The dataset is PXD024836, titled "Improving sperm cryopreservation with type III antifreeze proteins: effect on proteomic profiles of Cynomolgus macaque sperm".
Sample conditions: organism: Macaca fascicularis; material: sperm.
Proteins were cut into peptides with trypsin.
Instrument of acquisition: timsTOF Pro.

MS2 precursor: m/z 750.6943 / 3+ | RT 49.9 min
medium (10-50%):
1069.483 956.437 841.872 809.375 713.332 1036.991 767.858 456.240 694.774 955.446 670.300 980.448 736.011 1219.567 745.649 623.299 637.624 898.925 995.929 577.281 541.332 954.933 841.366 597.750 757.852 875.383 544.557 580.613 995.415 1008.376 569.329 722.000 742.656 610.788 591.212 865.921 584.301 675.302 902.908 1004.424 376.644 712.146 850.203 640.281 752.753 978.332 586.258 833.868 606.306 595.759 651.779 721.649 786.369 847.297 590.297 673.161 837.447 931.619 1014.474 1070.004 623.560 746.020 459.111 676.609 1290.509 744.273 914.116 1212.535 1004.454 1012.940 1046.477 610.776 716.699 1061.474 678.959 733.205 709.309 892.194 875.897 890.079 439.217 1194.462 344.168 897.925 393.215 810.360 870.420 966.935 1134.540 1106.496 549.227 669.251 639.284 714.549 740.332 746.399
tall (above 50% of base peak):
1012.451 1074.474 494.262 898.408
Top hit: ILDNLM[+15.9949]SDLSC[+57.0215]HVIEPSYK
Confidence: 99%
PTMs: oxidation on M6 and carbamidomethylation on C11 | Theoretical neutral mass: 2249.0708 Da | Precursor error: -4.3 ppm | Intensity explained: 25% | Backbone bonds with an ion: 9 of 18 | Observed mass: 2249.061 Da
Assignments: y4 = 494.262, y5 = 623.299, y10 = 1219.567, y13^2 = 767.858, y14^2 = 841.366, y15^2 = 897.925, y16^2 = 954.933, y17^2 = 1012.451, y17^3 = 675.302, b4 = 456.240, b5 = 569.329, b13^2 = 757.852, y14-CH4SO^2 = 809.375, y15-CH4SO^2 = 865.921, y17-CH4SO^2 = 980.448, b4-NH3 = 439.217, b7-NH3 = 786.369, b9-NH3 = 1014.474, a5 = 541.332